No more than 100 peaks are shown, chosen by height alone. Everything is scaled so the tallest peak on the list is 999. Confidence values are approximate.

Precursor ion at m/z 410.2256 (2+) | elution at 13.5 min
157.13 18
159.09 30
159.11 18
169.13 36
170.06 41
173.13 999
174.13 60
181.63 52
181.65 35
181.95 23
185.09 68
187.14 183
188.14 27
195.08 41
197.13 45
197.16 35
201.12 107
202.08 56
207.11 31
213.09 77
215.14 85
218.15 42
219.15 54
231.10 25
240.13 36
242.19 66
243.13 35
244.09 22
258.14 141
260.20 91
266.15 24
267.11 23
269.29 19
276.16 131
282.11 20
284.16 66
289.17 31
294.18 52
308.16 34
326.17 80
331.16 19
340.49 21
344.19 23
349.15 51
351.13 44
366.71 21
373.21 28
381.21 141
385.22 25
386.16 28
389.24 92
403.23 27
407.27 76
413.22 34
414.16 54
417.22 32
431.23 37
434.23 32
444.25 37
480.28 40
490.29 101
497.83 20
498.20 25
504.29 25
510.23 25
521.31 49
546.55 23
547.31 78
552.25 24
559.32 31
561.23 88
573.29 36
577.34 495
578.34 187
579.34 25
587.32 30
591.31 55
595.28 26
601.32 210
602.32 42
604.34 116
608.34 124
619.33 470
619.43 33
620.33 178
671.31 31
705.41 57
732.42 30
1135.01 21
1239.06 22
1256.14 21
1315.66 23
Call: SIETLEK
Probability correct: 0.90
Mods: none
Cleavages seen: 5 of 6
Measured neutral mass: 818.437 Da
Peak labels:
  276.16 y2
  389.24 y3
  490.29 y4
  619.33 y5
  732.42 y6
  366.71 y6++
  201.12 b2
  258.14 y2-H2O
  601.32 y5-H2O
  173.13 a2
  174.13 a2 13C
  602.32 y5-H2O 13C
  620.33 y5 13C

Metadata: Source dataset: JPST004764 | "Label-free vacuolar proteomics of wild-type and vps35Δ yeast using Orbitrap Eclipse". The analysed material came from Saccharomyces cerevisiae. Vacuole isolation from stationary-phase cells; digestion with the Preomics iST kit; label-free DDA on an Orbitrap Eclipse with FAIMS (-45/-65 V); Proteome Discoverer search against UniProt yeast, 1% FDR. Sample conditions: strain: BY4741; material: isolated vacuoles; genotype: wild type; time: stationary phase. Digestion of the proteins employed trypsin. Measured on Orbitrap Eclipse (HCD).